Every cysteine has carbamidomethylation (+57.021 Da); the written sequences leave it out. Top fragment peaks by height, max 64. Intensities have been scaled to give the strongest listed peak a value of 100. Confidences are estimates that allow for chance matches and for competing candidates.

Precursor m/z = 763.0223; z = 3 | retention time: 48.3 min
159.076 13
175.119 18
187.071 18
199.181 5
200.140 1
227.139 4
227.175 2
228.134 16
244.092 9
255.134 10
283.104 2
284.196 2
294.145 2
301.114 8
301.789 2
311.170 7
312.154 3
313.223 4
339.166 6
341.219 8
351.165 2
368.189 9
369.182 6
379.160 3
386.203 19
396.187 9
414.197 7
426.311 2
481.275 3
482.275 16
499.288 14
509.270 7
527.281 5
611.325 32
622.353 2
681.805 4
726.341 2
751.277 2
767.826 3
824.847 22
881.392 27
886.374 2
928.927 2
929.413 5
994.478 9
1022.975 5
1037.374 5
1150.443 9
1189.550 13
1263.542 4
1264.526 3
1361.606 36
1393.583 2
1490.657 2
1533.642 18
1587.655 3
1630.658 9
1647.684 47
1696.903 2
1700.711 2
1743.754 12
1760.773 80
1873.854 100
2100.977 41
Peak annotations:
* 159.076 = a2
* 175.119 = y1
* 187.071 = b2
* 199.181 = internal LL-CO
* 200.140 = internal LN-CO
* 227.175 = internal LL
* 228.134 = internal LN
* 244.092 = b3
* 283.104 = b4-H2O
* 284.196 = internal GLL
* 301.114 = b4
* 341.219 = internal LLN
* 386.203 = a5
* 396.187 = b5-H2O
* 414.197 = b5
* 482.275 = y4
* 499.288 = a6
* 509.270 = b6-H2O
* 527.281 = b6
* 611.325 = y5
* 622.353 = b7-H2O
* 726.341 = y6
* 886.374 = y7
* 928.927 = y16-NH3(2+)
* 1189.550 = y9
* 1361.606 = y11
* 1533.642 = y13
* 1630.658 = y14-NH3
* 1647.684 = y14
* 1743.754 = y15-NH3
* 1760.773 = y15
* 1873.854 = y16
* 2100.977 = y19
Candidate: GEGGLLLNGDGDRFCDELGHR (confidence 99%)
Chemical formula: C94H147N31O34S; Share of listed intensity explained: 77%; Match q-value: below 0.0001; Taxon: Sordaria macrospora; Stretches of unproven order: G1-E2, G9-D10, G11-D12, R13-F14, L18-H20

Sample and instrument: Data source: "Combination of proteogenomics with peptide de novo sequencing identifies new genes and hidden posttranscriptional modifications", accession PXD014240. The sample was obtained from Sordaria macrospora. Sample conditions: strain: R19027 (wild type); genotype: wild type; genome: PRJNA391581; material: mycelium; time: 7 days; medium: BMM liquid medium; method: trypsin digestion, pH 8. Digest: trypsin.